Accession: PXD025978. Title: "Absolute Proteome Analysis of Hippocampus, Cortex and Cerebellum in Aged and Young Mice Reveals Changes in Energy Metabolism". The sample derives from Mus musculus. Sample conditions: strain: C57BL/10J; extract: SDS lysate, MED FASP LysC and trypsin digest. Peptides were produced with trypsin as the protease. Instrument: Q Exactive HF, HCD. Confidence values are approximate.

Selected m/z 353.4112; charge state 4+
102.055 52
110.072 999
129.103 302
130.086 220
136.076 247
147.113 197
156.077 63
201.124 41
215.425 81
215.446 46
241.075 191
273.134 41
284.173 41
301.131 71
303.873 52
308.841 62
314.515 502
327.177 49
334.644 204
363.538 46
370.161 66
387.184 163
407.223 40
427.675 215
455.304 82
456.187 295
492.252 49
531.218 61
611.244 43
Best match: HYTEHADGLCHK
Confidence: confident, 99%
Calculated monoisotopic mass: 1409.6146 Da; Mass error: +0.8 ppm; Matched intensity: 74%; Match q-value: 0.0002; Source protein: Tyrosine-protein kinase Yes (Yes1, Q04736); Measured neutral mass: 1409.616 Da; Stretches of unproven order: H1-Y2, T3-E4
Identified fragments: imm. H 110.072, y1-H2O 129.103, b8 2+ 456.187, imm. Y 136.076, y1-NH3 130.086, b7 2+ 427.675, b5 2+ 334.644, y1 147.113, int. CH 241.075, y3 387.184, b2 301.131, b6 2+ 370.161, b4 531.218, imm. E 102.055, y2 284.173, a2 273.134